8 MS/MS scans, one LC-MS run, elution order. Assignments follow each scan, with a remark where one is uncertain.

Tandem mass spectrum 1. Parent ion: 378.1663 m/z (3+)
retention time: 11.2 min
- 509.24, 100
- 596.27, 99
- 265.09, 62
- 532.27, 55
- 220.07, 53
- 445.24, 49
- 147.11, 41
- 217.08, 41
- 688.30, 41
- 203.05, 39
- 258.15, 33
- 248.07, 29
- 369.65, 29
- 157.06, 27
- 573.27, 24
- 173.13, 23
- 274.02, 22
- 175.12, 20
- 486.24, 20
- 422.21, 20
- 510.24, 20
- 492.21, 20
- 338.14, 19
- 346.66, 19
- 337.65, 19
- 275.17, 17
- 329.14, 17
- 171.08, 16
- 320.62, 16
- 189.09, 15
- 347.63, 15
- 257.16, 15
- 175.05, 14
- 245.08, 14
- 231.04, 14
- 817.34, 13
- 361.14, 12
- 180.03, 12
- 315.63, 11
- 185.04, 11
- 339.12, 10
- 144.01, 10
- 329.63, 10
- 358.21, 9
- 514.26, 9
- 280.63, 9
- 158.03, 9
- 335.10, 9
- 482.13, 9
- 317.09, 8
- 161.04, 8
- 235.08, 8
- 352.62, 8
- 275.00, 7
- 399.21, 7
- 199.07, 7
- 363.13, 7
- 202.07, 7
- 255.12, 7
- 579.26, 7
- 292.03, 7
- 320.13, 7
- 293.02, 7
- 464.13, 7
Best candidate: VTDEDSSSHR
Certainty: strong, 90%
Fragment assignments: {"a2": 173.13, "y1": 175.12, "y3": 399.21, "y4": 486.24, "y5": 573.27, "y6": 688.30, "y7": 817.34}

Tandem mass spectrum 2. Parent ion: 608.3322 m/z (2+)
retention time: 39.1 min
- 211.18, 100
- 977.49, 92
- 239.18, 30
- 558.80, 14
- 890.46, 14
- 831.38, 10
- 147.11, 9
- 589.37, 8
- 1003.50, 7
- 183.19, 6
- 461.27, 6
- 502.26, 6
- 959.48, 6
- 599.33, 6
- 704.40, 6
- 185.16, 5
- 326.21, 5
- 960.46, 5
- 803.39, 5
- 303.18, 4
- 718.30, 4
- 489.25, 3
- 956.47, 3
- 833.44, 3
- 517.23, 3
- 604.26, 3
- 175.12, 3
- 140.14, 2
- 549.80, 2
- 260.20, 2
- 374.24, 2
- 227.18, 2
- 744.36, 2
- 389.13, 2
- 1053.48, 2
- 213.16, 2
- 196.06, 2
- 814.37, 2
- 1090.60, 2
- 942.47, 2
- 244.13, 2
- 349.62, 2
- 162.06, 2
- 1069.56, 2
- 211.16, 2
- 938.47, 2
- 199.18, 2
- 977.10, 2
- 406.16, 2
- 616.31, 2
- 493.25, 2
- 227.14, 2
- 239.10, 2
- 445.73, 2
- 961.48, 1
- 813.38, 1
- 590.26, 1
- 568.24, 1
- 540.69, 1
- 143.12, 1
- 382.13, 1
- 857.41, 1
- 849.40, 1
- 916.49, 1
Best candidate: no reliable match

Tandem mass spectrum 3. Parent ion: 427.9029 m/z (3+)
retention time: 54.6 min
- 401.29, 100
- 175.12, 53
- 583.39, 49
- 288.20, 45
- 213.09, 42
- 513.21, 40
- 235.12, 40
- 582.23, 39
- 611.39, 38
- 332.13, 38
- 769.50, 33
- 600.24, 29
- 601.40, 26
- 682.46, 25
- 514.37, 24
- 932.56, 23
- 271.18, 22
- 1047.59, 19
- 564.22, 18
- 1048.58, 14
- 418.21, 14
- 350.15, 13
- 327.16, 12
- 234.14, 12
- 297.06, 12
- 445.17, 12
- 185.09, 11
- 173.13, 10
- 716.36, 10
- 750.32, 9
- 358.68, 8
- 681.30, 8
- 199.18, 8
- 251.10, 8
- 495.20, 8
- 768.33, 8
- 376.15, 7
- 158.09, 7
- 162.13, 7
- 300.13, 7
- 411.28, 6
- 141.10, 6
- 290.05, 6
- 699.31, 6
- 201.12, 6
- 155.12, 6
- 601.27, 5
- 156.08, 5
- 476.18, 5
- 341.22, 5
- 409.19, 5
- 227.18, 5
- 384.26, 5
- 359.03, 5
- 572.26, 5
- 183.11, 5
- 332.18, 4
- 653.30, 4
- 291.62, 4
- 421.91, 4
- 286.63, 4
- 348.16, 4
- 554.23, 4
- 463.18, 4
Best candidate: HPDYSVS[Dehydrated]LLLR
Certainty: strong, 85%
Fragment assignments: {"int. S[Dehydrated]L-CO": 155.12, "y1-NH3": 158.09, "y1": 175.12, "int. S[Dehydrated]L": 183.11, "int. PD-CO": 185.09, "int. LL-CO": 199.18, "int. PD": 213.09, "int. LL": 227.18, "b2": 235.12, "int. YS": 251.10, "y2-NH3": 271.18, "y2": 288.20, "b5-H2O(2+)": 291.62, "b3-H2O": 332.13, "b3": 350.15, "int. PDY": 376.15, "y3-NH3": 384.26, "y3": 401.29, "b4-H2O": 495.20, "b4": 513.21, "y4": 514.37, "b5-H2O": 582.23, "y5": 583.39, "b5": 600.24, "b6-H2O": 681.30, "y6": 682.46, "b6": 699.31, "b7-H2O": 750.32, "b7": 768.33, "y7": 769.50, "y8": 932.56, "y9": 1047.59}

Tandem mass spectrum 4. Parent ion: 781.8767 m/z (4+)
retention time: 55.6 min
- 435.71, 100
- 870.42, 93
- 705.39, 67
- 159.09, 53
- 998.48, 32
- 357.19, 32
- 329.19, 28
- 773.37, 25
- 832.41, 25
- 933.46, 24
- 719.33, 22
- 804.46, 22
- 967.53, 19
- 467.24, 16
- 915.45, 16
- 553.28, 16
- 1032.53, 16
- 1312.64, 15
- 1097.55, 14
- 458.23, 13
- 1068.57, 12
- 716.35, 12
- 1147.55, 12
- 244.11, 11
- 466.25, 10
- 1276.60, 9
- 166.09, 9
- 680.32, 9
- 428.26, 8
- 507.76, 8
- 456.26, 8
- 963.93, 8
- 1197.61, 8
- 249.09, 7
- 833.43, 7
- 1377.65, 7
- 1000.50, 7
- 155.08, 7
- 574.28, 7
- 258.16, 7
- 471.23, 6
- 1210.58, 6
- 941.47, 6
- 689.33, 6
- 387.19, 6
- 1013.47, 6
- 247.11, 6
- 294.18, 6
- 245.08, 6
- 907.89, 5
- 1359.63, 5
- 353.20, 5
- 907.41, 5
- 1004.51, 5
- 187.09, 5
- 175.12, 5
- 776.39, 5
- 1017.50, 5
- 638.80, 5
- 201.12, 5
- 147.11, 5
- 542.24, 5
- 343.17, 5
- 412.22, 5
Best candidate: LGWVM[Oxidation]TSADLNQDGHGDLVVGAPGYSHPGR selected as M+2
Certainty: moderate, 80%
Next best: LGWVMTSADLNQDGH[Oxidation]GDLVVGAPGYSHPGR selected as M+2, very weak, 5%
Same sequence; the site is what is uncertain.
Fragment assignments under the best match: {"int. PG": 155.08, "Imm-W": 159.09, "y1": 175.12, "int. GW": 244.11, "int. VM[Oxidation]": 247.11, "int. M[Oxidation]T": 249.09, "y3": 329.19, "b3": 357.19, "y7(2+)": 387.19, "a4": 428.26, "y8(2+)": 435.71, "b4": 456.26, "y4": 466.25, "y9(2+)": 471.23, "int. PGYSH": 542.24, "y5": 553.28, "y6": 716.35, "y7": 773.37, "y8": 870.42, "b17(2+)": 907.41, "y9": 941.47, "b18(2+)": 963.93, "y10": 998.48, "b19(2+)": 1013.47, "y11": 1097.55, "b25-H2O(2+)": 1276.60}

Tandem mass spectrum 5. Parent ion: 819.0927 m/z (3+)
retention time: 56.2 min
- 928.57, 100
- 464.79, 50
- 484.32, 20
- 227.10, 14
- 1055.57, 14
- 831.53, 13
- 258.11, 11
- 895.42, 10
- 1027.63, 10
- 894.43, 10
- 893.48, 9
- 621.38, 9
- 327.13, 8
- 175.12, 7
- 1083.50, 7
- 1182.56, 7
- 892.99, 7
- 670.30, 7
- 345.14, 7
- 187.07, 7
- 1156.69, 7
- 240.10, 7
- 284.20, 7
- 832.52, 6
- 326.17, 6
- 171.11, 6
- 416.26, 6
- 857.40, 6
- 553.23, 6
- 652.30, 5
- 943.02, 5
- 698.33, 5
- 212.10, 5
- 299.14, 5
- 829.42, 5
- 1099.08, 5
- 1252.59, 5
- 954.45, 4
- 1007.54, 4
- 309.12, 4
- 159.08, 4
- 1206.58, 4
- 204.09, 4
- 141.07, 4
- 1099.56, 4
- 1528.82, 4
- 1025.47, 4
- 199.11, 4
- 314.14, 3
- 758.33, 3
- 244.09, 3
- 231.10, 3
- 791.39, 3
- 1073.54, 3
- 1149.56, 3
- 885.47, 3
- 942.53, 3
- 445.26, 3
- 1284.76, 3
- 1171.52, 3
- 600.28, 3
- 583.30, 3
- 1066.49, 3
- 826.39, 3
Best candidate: EGASPEVGSLDQQEVPPLHPVIR selected as M+1
Certainty: very strong, 99%
Fragment assignments: {"a2": 159.08, "y1": 175.12, "b2": 187.07, "int. PE-CO": 199.11, "int. PE": 227.10, "b3-H2O": 240.10, "int. DQ": 244.09, "b3": 258.11, "int. SPE": 314.14, "int. PEV": 326.17, "b4-H2O": 327.13, "b4": 345.14, "y7(2+)": 416.26, "int. PPLH": 445.26, "y8(2+)": 464.79, "y4": 484.32, "b6-H2O": 553.23, "y5": 621.38, "b7-H2O": 652.30, "b7": 670.30, "y7": 831.53, "y16(2+)": 892.99, "y8": 928.57, "y17(2+)": 942.53, "y17(2+) iso1": 943.02, "y9": 1027.63, "y19(2+)": 1055.57, "y20(2+)": 1099.08, "y10": 1156.69, "y11": 1284.76}

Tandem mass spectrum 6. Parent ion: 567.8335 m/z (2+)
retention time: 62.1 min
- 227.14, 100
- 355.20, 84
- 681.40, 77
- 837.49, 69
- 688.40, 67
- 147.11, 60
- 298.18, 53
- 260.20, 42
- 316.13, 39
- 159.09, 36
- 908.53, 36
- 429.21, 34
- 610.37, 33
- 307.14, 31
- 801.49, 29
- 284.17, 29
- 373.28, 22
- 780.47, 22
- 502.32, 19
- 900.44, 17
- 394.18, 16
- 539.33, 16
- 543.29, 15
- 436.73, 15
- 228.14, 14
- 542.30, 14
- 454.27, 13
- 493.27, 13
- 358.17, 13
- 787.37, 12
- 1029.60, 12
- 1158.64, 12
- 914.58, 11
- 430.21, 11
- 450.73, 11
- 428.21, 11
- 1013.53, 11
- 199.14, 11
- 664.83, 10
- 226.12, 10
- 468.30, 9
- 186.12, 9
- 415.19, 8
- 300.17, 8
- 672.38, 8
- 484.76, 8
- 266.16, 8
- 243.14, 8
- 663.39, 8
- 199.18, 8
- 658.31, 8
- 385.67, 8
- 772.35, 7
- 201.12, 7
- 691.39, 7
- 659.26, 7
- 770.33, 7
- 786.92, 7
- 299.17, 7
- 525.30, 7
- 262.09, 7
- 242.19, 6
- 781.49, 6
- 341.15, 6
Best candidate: [Formyl]-VVAGVAAALAHK
Certainty: strong, 90%
Fragment assignments: {"y1": 147.11, "a2": 199.14, "b2": 227.14, "int. VAG": 228.14, "y2-H2O": 266.16, "y2": 284.17, "b3": 298.18, "int. AGVA": 299.17, "b4": 355.20, "b5": 454.27, "y4": 468.30, "b6": 525.30, "y5": 539.33, "y6": 610.37, "y7": 681.40, "y9": 837.49, "y10": 908.53}

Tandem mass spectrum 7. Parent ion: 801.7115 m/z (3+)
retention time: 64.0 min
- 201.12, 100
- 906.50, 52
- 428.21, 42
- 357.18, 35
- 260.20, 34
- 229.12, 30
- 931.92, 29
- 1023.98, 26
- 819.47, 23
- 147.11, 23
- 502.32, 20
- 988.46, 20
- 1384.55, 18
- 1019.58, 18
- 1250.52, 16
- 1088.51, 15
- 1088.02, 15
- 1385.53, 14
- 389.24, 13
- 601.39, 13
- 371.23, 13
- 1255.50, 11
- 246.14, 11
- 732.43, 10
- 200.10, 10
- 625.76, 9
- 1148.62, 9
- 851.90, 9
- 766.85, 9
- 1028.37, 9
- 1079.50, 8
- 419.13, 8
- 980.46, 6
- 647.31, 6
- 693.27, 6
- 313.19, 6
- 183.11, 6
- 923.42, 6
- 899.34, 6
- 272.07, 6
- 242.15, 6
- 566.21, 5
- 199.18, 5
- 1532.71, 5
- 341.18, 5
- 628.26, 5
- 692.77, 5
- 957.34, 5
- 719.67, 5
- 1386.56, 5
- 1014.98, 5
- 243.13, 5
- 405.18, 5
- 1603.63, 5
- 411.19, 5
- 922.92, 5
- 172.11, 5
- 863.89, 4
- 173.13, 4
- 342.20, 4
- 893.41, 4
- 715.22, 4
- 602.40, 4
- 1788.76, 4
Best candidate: DLQAIC[Carbamidomethyl]GLSC[Carbamidomethyl]DELSSMVLELK with a sodium ion in place of a proton (+21.982 Da) (unlocalised)
Certainty: strong, 90%
Fragment assignments: {"y1": 147.11, "int. QA-CO": 172.11, "int. QA": 200.10, "a2": 201.12, "b2": 229.12, "int. LQ": 242.15, "int. EL": 243.13, "y2": 260.20, "int. LQA": 313.19, "int. VLE": 342.20, "b3": 357.18, "y3-H2O": 371.23, "y3": 389.24, "int. SSMV": 405.18, "b4-NH3": 411.19, "b4": 428.21, "y4": 502.32, "y5": 601.39, "y6": 732.43, "y13(2+)": 766.85, "y7": 819.47, "y15(2+)": 851.90, "y8": 906.50, "y16-H2O(2+)": 922.92, "y16-H2O(2+) iso1": 923.42, "y16(2+)": 931.92, "y17(2+)": 988.46, "y18-H2O(2+)": 1014.98, "y9": 1019.58, "y18(2+)": 1023.98, "y19-NH3(2+)": 1079.50, "y10": 1148.62, "b11": 1255.50, "b12": 1384.55}

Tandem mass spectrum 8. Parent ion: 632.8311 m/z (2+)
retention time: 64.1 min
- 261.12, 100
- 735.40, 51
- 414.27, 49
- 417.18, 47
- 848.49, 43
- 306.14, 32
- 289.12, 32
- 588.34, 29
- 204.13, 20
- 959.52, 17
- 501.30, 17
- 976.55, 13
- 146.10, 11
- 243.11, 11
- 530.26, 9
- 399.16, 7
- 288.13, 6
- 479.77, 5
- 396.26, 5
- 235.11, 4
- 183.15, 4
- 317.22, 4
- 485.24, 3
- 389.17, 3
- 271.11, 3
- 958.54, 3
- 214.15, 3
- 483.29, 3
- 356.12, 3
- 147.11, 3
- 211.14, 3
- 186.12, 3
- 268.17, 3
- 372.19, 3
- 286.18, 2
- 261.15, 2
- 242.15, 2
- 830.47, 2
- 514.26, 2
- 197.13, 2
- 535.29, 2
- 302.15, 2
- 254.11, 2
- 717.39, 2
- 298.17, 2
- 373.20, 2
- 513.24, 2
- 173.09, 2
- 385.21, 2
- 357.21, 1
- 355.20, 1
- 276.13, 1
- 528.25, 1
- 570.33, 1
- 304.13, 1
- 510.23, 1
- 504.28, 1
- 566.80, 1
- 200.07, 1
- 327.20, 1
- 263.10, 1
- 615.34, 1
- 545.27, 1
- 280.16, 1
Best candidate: [Delta:H(2)C(2)]-DFQLFSSPLGK
Certainty: moderate, 80%
Fragment assignments: {"y1": 147.11, "int. PL-CO": 183.15, "y2-H2O": 186.12, "y2": 204.13, "int. PL": 211.14, "int. FS": 235.11, "y5-H2O(2+)": 242.15, "a2": 261.12, "int. PLG": 268.17, "b2-H2O": 271.11, "int. FQ": 276.13, "int. SPL-H2O": 280.16, "b2": 289.12, "int. SPL": 298.17, "y3": 317.22, "int. SPLG": 355.20, "int. SSPL": 385.21, "y4-H2O": 396.26, "b3-H2O": 399.16, "y4": 414.27, "b3": 417.18, "y9-H2O(2+)": 479.77, "y5-H2O": 483.29, "y5": 501.30, "b4-NH3": 513.24, "b4": 530.26, "y6-H2O": 570.33, "y6": 588.34, "y7-H2O": 717.39, "y7": 735.40, "y8": 848.49, "y9-H2O": 958.54, "y9-NH3": 959.52, "y9": 976.55}

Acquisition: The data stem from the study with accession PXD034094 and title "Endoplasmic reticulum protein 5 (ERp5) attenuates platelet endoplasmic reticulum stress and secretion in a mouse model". organism=Mus musculus. Experimental condition: genotype: wild type; material: platelet releasate; treatment: thrombin 0.5 U/ml; time: 5 min; sex: male. Proteolysis: trypsin. Mass spectrometer Q Exactive HF, fragmentation HCD.